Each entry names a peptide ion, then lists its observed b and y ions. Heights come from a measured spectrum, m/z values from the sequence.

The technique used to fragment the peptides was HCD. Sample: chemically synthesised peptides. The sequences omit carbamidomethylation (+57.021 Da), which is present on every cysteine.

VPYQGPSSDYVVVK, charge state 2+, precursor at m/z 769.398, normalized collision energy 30
719.864/999 <y13++>
1050.547/919 <y10+>
246.181/450 <y2+>
993.525/430 <y9+>
1193.547/330 <b11+>
1094.479/320 <b10+>
197.128/300 <b2+>
147.113/270 <y1+>
488.250/240 <b4+>
607.381/240 <y5+>
345.250/230 <y3+>
360.192/230 <b3+>
1292.616/210 <b12+>
1178.605/190 <y11+>
931.416/150 <b9+>

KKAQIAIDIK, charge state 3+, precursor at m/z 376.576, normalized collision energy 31
260.197/999 <y2+>
129.102/679 <b2++>
147.113/569 <y1+>
559.345/420 <y5+>
488.308/340 <y4+>
375.224/310 <y3+>
640.414/110 <b6+>
456.293/90 <b4+>
569.377/60 <b5+>
328.234/50 <b3+>
672.429/50 <y6+>
257.197/40 <b2+>
320.711/30 <b6++>
434.766/30 <b8++>
244.658/20 <y4++>
280.176/20 <y5++>
285.192/20 <b5++>
500.314/20 <y9++>
753.498/20 <b7+>
868.525/20 <b8+>

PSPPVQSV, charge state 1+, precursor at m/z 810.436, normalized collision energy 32
626.351/999 <y6+>
529.298/60 <y5+>
478.266/30 <b5+>
606.325/30 <b6+>
185.092/20 <b2+>
282.145/20 <b3+>
333.177/20 <y3+>
693.357/20 <b7+>
713.383/20 <y7+>
379.198/10 <b4+>

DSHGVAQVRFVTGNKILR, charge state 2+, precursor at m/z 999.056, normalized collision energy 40
397.147/999 <b4+>
175.119/809 <y1+>
340.125/440 <b3+>
496.215/430 <b5+>
941.542/430 <y17++>
567.252/250 <b6+>
1047.631/160 <y9+>
695.311/150 <b7+>
288.203/140 <y2+>
801.494/140 <y7+>
900.562/110 <y8+>
700.446/100 <y6+>
401.287/80 <y3+>
529.382/80 <y4+>
794.379/80 <b8+>
855.458/50 <b16++>
1596.824/50 <b15+>
829.497/40 <y15++>
602.370/30 <y10++>
798.916/30 <b15++>
898.026/30 <y16++>
950.480/30 <b9+>
203.066/20 <b2+>
651.904/20 <y11++>
751.452/20 <y13++>
1354.686/20 <b13+>